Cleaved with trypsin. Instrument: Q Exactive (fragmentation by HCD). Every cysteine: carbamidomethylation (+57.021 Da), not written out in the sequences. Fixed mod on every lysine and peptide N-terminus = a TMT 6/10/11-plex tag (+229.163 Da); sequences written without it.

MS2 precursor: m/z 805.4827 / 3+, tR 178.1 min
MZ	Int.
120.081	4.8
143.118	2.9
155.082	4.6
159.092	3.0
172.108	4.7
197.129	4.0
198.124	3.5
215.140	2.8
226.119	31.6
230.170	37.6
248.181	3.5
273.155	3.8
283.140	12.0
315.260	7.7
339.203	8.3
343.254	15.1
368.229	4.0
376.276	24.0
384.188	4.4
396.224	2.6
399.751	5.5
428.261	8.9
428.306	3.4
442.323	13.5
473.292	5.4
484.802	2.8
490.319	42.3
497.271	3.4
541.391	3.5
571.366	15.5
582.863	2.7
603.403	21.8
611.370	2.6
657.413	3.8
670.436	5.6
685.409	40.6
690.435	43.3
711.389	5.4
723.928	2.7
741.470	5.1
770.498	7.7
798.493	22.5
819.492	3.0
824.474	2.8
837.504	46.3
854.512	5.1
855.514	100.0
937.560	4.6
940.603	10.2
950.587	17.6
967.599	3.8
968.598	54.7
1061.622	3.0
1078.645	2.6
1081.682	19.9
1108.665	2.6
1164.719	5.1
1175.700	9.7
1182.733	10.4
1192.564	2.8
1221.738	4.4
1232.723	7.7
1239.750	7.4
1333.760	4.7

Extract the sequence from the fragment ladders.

The precursor appears at m/z 805.4827 with charge 3+; its neutral mass is 2413.426 Da.

Take water plus a proton (19.018) as the start and read the y series from the C-terminus:
y1 376.276: +357.258 = K(+229.16)
y2 490.319: +114.043 = N
y3 603.403: +113.084 = L/I
y4 690.435: +87.032 = S
y5 837.504: +147.069 = F
y6 950.587: +113.083 = L/I
y7 1078.645: +128.058 = Q
y8 1175.700: +97.055 = P
y9 1232.723: +57.023 = G
y10 1333.760: +101.037 = T
Beyond the last y ion, up to the whole peptide (MH+): 1080.67 = a gap of unknown composition

b series | from N-terminus | start H+ (1.007):
b1 343.254: +342.247 = L/I with the terminal +229.16
b2 442.323: +99.069 = V
b3 571.366: +129.043 = E
b4 685.409: +114.043 = N
b5 798.493: +113.084 = L/I
b6 855.514: +57.021 = G
b7 968.598: +113.084 = L/I
b8 1081.682: +113.084 = L/I
b9 1182.733: +101.051 = T
b10 1239.750: +57.017 = G

Peptide matched to the spectrum: IVENLGILTGPQLFSLNK, computed mass 2413.435 Da. Note that the steps do not separate L from I.

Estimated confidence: very strong, 99%
Fragment annotation:
| m/z | ion |
|---|---|
| 120.081 | F immonium |
| 155.082 | internal GP |
| 197.129 | internal LT-H2O |
| 198.124 | internal PQ-CO |
| 215.140 | internal LT |
| 226.119 | internal PQ |
| 230.170 | tag ion |
| 283.140 | internal GPQ |
| 315.260 | a1 |
| 339.203 | internal PQL |
| 343.254 | b1 |
| 376.276 | y1 |
| 384.188 | internal TGPQ |
| 396.224 | internal GPQL |
| 442.323 | b2 |
| 473.292 | y2-NH3 |
| 490.319 | y2 |
| 571.366 | b3 |
| 603.403 | y3 |
| 657.413 | a4 |
| 685.409 | b4 |
| 690.435 | y4 |
| 723.928 | y11^2 |
| 770.498 | a5 |
| 798.493 | b5 |
| 819.492 | y5-H2O |
| 837.504 | y5 |
| 855.514 | b6 |
| 940.603 | a7 |
| 950.587 | y6 |
| 968.598 | b7 |
| 1061.622 | y7-NH3 |
| 1078.645 | y7 |
| 1081.682 | b8 |
| 1164.719 | b9-H2O |
| 1175.700 | y8 |
| 1182.733 | b9 |
| 1221.738 | b10-H2O |
| 1232.723 | y9 |
| 1239.750 | b10 |
| 1333.760 | y10 |